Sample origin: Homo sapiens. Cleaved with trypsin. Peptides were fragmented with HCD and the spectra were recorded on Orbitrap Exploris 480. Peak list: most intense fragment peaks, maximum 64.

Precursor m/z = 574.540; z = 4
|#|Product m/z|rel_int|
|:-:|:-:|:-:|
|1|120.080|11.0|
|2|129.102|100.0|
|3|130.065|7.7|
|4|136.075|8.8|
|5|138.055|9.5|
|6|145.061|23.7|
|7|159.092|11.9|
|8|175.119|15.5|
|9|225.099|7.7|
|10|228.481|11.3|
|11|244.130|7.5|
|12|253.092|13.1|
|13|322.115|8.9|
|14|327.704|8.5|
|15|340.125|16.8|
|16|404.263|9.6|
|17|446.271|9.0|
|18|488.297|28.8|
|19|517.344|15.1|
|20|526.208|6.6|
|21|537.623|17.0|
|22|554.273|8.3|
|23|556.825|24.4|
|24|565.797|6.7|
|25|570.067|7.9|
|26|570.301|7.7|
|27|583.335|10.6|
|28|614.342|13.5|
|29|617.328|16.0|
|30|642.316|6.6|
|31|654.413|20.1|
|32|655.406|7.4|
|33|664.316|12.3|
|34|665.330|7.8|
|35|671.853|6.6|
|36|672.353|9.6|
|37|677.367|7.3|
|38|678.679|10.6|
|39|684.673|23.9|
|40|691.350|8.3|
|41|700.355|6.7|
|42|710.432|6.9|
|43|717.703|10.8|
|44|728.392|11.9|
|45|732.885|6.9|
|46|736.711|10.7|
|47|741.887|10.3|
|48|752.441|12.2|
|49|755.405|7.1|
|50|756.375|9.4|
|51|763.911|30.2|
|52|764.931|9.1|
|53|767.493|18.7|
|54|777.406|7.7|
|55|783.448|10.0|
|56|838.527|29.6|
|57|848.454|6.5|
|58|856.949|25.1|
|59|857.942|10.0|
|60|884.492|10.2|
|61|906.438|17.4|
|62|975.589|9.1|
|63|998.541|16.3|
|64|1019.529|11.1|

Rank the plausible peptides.
SGVSDHWALDDHHALHLTRK
Chance of being right: 0.99
Other contenders: none

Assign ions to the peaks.
404.263 -> y3 | 517.344 -> y4 | 654.413 -> y5 | 327.704 -> y5++ | 767.493 -> y6 | 838.527 -> y7 | 975.589 -> y8 | 488.297 -> y8++ | 556.825 -> y9++ | 614.342 -> y10++ | 671.853 -> y11++ | 728.392 -> y12++ | 763.911 -> y13++ | 856.949 -> y14++ | 617.328 -> y15+++ | 684.673 -> y17+++ | 717.703 -> y18+++ | 736.711 -> y19+++ | 145.061 -> b2 | 244.130 -> b3 | 129.102 -> y1-H2O | 755.405 -> y13-NH3++ | 848.454 -> y14-NH3++ | 225.099 -> internal DH-CO | 253.092 -> internal DH | 322.115 -> internal SDH-H2O | 340.125 -> internal SDH | 526.208 -> internal SDHW | 159.092 -> immonium W | 672.353 -> y11++ isotope
Apparently also in the isolation window: LKEAGNINTSLHTLGR (3+), giving 175.119 -> y1 | 446.271 -> y4 | 583.335 -> y5 | 783.448 -> y7 | 884.492 -> y8 | 998.541 -> y9